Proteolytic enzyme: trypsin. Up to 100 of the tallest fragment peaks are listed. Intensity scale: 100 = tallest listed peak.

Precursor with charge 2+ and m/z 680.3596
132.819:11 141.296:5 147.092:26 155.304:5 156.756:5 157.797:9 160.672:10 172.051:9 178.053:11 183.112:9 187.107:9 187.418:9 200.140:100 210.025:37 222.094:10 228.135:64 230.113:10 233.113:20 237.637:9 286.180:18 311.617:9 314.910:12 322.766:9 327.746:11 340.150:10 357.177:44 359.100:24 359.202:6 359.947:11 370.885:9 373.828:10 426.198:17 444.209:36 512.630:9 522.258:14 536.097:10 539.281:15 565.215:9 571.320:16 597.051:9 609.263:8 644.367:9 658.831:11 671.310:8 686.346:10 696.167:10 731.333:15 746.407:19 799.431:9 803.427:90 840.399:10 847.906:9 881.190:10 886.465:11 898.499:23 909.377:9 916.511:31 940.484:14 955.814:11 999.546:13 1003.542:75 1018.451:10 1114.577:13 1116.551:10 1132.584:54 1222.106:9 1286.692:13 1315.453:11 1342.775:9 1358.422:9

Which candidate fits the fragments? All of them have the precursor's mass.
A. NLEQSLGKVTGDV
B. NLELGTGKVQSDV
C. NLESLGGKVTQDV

C

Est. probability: 99%
Peak assignments: y2 +DV (233.113); y7 (746.407); y8 +G (803.427); y9 +L (916.511); y10 +S (1003.542); y11 +E (1132.584); b2 +NL (228.135); b3 +E (357.177); b4 +S (444.209); b8 (799.431); b9 +V (898.499); b10 +T (999.546); y11-H2O (1114.577); b3-NH3 (340.150); b4-H2O (426.198); b5-H2O (539.281); a2 (200.140); internal-TQ (230.113)